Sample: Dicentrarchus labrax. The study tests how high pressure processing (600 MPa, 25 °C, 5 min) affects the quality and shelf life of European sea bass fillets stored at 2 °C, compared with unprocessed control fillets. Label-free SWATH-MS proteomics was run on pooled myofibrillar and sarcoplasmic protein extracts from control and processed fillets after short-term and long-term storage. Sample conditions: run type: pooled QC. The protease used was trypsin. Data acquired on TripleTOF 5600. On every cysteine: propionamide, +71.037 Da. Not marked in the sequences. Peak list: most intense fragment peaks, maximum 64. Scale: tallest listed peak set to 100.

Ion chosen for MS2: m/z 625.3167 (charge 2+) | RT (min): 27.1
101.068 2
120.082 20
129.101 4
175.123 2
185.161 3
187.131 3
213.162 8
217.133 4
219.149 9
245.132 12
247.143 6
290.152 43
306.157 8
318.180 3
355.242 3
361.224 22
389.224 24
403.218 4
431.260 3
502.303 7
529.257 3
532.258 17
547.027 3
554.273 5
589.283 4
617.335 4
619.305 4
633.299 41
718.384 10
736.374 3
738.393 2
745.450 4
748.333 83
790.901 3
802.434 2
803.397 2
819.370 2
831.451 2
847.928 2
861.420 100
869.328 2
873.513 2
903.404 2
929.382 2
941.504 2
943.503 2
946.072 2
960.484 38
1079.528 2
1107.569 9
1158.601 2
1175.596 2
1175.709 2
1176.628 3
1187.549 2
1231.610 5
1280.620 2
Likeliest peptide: AAFVLDTPEMR
Est. probability: 0.99
Next best: none in contention
Calculated monoisotopic mass: 1248.6173 Da; Explained intensity: 78%; Bond coverage: 8 of 10; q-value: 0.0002; Taxon: Dicentrarchus labrax
Peaks accounted for: imm F = 120.082, y1 = 175.123, int(VL) = 213.162, b3 = 290.152, y2 = 306.157, a4 = 361.224, b4 = 389.224, b5 = 502.303, y4 = 532.258, y9++ = 554.273, b6 = 617.335, y5 = 633.299, b7 = 718.384, y6 = 748.333, y7 = 861.420, y8 = 960.484, y9 = 1107.569